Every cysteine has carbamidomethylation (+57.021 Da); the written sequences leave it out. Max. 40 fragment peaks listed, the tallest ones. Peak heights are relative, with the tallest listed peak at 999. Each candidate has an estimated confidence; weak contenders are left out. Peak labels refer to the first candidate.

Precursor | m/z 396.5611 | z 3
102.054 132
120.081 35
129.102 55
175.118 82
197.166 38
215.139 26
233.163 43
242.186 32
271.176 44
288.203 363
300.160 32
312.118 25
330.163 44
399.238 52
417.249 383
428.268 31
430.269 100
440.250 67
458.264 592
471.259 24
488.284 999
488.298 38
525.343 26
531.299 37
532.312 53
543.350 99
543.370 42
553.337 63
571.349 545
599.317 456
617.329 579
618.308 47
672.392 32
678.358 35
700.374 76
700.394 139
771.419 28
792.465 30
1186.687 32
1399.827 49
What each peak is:
175.118	y1
288.203	y2
417.249	y3
488.284	y4
617.329	y5
242.186	b2
458.264	b4
571.349	b5
700.394	b6
771.419	b7
271.176	y2-NH3
399.238	y3-H2O
471.259	y4-NH3
599.317	y5-H2O
300.160	y5-H2O^2
440.250	b4-H2O
553.337	b5-H2O
430.269	a4
543.350	a5
672.392	a6
102.054	immonium E
Best hit: KISEIEAELR
Probability: 0.99
Elemental formula: C51H90N14O18
Precursor error: +4.8 ppm
Intensity explained: 86%
Bonds covered: 7 of 9
Protein match: Major antigen (A0A0K0ES28)
Position in protein: 580-589
Protein's organism: Strongyloides stercoralis

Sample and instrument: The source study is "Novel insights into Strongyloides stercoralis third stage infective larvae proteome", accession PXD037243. Sample species: Strongyloides stercoralis. The study characterises the proteome of Strongyloides stercoralis infective third-stage larvae (iL3) cultured from the stool of an infected person. Identified proteins were annotated by GO and InterPro terms and screened for low homology and predicted B-cell epitopes to propose serodiagnostic candidates. There is no comparison between conditions. The sample: material: infective third-stage larvae (iL3); time: 3 days agar plate culture; extract: RapiGest SF in TEAB lysate, tryptic digest. The digesting enzyme was trypsin. Measured on TripleTOF 5600.